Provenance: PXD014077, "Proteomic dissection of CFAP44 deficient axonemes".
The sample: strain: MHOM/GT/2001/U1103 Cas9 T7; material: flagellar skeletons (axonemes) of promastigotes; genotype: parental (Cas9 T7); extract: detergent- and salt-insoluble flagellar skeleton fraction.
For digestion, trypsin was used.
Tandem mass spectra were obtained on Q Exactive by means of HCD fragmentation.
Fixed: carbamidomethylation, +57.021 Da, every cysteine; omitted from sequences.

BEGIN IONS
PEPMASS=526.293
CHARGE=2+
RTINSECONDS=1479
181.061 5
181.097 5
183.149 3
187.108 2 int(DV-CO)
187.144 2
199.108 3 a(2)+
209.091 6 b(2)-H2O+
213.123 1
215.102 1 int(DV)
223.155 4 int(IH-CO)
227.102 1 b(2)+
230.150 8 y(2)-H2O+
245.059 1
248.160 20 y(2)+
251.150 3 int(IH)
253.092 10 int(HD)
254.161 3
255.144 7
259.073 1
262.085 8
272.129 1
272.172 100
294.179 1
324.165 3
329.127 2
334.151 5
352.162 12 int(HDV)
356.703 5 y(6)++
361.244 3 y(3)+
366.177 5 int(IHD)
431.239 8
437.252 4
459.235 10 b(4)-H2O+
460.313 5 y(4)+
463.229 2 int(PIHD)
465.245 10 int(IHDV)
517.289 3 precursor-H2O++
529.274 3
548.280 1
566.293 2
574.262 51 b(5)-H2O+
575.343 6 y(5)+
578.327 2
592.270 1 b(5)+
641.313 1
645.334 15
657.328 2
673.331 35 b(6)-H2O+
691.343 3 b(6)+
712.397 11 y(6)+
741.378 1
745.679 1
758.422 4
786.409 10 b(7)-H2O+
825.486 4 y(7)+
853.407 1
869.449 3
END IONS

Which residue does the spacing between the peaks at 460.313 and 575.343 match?
The gap equals 115.030 and corresponds to aspartate (D), which has a residue mass of 115.027.

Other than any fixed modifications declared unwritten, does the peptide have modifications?
Negative.

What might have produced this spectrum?
EPIHDVITK [very strong, 99%]

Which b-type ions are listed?
b2, b5 and b6.

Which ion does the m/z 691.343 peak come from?
The signal at m/z 691.343 corresponds to b(6)+, namely the first 6 residues (EPIHDV), charge 1+.

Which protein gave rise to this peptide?
Glucose transporter, lmgt2 (LMXM_36_6290, E9AU63), residues 17 to 25.